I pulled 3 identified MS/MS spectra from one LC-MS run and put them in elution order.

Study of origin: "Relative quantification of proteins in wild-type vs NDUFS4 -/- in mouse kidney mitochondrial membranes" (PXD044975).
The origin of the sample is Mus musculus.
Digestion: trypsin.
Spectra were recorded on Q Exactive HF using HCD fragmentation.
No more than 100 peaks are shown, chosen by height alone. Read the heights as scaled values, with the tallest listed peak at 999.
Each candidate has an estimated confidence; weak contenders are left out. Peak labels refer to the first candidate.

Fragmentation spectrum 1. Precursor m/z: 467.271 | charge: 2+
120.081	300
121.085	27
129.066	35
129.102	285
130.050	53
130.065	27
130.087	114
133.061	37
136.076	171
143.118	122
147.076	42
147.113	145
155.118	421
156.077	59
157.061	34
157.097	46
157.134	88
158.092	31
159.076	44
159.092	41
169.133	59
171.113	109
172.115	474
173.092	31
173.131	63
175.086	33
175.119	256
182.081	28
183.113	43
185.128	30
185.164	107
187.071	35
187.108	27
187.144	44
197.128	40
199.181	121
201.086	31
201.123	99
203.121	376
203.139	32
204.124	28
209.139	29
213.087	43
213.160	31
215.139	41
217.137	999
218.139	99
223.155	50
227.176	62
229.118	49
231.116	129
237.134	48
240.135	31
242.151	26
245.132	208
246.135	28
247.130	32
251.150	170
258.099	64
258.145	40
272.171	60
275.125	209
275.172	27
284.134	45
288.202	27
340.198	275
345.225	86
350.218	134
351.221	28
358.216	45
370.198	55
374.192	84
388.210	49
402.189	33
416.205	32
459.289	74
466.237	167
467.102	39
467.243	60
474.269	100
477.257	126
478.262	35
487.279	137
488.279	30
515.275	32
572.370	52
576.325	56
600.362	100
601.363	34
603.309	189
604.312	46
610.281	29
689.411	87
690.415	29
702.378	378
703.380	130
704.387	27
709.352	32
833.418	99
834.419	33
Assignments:
- y(2), 203.139
- y(3), 340.198
- y(4), 477.257
- y(5), 576.325
- y(6), 689.411
- b(2), 245.132
- b(3), 358.216
- y(2)-H2O, 185.128
- a(2), 217.137
- internal-LVH, 350.218
- internal-VHH, 374.192
- internal-HHL, 388.210
- internal-LVHH, 487.279
- a(2) iso1, 218.139
- b(2) iso1, 246.135
- internal-LVH iso1, 351.221
- y(4) iso1, 478.262
- internal-LVHH iso1, 488.279
- y(6) iso1, 690.415
Potential peptides:
#1 MILVHHLA - 85%
#2 something unlisted - 15%
Matched intensity: 26%
Taxon: Mus musculus
Cleavage: one end was not made by the enzyme

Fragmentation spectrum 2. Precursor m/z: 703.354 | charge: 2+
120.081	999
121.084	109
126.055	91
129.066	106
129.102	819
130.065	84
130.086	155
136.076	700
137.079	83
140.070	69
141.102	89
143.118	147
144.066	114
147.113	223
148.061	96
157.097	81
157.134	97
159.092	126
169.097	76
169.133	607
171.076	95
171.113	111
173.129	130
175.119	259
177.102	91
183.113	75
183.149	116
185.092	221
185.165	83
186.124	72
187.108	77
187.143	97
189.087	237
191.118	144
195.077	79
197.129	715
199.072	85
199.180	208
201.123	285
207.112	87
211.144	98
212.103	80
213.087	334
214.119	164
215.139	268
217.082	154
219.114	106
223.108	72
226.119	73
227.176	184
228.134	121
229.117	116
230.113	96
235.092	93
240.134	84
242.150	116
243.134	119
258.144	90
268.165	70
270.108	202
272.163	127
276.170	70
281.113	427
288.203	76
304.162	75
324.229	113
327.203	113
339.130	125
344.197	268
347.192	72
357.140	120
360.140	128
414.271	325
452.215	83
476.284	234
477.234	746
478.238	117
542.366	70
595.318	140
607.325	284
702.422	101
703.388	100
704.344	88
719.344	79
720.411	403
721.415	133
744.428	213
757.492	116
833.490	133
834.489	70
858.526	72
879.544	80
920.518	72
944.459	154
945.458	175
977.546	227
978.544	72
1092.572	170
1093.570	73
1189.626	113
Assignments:
- y(2), 288.203
- y(4), 476.284
- y(5), 607.325
- y(6), 720.411
- y(7), 833.490
- y(8), 920.518
- y(9), 977.546
- y(10), 1092.572
- y(11), 1189.626
- y(11)²⁺, 595.318
- b(2), 217.082
- b(2)-H2O, 199.072
- a(2), 189.087
- y(6) iso1, 721.415
- y(7) iso1, 834.489
- y(9) iso1, 978.544
- y(10) iso1, 1093.570
Potential peptides:
#1 DTPDGSILMSTRL - 90%
Matched intensity: 16%
Taxon: Mus musculus
Cleavage: one end was not made by the enzyme

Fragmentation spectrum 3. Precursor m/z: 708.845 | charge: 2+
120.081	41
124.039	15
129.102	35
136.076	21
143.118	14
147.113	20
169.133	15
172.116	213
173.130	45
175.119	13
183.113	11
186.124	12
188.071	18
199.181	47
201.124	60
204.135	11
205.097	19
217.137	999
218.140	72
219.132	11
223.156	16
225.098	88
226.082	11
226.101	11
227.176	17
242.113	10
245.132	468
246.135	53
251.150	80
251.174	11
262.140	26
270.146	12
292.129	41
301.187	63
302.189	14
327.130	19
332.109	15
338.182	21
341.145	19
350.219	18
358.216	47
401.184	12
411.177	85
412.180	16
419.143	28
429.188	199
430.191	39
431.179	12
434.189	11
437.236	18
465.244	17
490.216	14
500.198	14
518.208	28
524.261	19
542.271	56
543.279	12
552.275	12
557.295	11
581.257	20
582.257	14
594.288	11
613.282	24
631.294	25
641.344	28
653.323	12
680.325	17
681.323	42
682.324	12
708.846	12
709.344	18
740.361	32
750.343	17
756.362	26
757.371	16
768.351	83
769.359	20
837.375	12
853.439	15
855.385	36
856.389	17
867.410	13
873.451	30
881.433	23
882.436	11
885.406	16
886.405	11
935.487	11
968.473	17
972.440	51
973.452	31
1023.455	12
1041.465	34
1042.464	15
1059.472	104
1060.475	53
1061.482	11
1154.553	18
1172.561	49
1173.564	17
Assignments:
- y(1), 205.097
- y(2), 292.129
- y(3), 429.188
- y(4), 542.271
- y(5), 641.344
- y(6), 756.362
- y(7), 885.406
- y(8), 972.440
- y(9), 1059.472
- y(10), 1172.561
- b(2), 245.132
- b(3), 358.216
- y(3)-H2O, 411.177
- y(4)-H2O, 524.261
- y(9)-H2O, 1041.465
- y(10)-H2O, 1154.553
- a(2), 217.137
- precursor²⁺, 708.846
- internal-IS-CO, 173.130
- internal-IS-H2O, 183.113
- internal-LI-CO, 199.181
- internal-IS, 201.124
- internal-LH-CO, 223.156
- internal-HS, 225.098
- internal-LI, 227.176
- internal-LH, 251.150
- internal-SED, 332.109
- internal-LHS, 338.182
- internal-VLH, 350.219
- internal-SSED, 419.143
- internal-SEDV, 431.179
- internal-DVLH, 465.244
- a(2) iso1, 218.140
- internal-HS iso1, 226.101
- b(2) iso1, 246.135
- y(3)-H2O iso1, 412.180
- y(3) iso1, 430.191
- y(4) iso1, 543.279
- precursor²⁺ iso1, 709.344
- y(6) iso1, 757.371
- y(7) iso1, 886.405
- y(8) iso1, 973.452
- y(9)-H2O iso1, 1042.464
- y(9) iso1, 1060.475
- y(9) iso2, 1061.482
- y(10) iso1, 1173.564
Potential peptides:
#1 MLISSEDVLHSW - 99%
Matched intensity: 71%
Cleavage: one end was not made by the enzyme